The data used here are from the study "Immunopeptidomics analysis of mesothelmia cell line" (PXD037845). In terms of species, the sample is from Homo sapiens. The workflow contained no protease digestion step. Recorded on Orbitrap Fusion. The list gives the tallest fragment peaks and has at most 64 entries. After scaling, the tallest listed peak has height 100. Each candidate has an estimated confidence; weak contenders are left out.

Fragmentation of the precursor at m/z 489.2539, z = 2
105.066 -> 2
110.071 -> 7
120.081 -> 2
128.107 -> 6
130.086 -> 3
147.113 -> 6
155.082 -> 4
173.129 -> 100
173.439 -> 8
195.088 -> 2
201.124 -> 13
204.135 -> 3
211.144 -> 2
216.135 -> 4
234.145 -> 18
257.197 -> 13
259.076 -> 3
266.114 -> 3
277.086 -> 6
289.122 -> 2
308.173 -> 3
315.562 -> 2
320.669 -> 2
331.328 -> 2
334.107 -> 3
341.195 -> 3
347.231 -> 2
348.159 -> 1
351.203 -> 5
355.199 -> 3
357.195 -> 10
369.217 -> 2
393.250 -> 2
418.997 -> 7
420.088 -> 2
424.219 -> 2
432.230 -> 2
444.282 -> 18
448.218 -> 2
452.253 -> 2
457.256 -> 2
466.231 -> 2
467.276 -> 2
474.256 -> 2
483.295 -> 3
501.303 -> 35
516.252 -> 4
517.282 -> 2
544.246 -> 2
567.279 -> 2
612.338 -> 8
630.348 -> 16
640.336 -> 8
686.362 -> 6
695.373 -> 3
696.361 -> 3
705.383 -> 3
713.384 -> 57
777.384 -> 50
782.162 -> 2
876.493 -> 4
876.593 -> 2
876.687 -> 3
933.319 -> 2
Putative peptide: SIM[+15.9949]EGPLSK (secure, 99%)
PTMs: oxidation on M3
Formula: C41H72N10O15S
Share of listed intensity explained: 71%
Protein's organism: Homo sapiens
Residues whose order the peaks leave open: S1-I2
Fragment annotation:
y1: 147.113
y2: 234.145
y3: 347.231
y4: 444.282
y5: 501.303
y6: 630.348
y7: 777.384
b2: 201.124
b3: 348.159
y1-NH3: 130.086
y2-H2O: 216.135
y5-H2O: 483.295
y6-H2O: 612.338
y7-CH4SO: 713.384
b6-CH4SO: 567.279
a2: 173.129
p-CH4SO²⁺: 457.256
internal-GP: 155.082
internal-PL: 211.144
internal-M[+15.9949]E-H2O: 259.076
internal-M[+15.9949]E: 277.086
internal-M[+15.9949]EG: 334.107
internal-GPLS: 355.199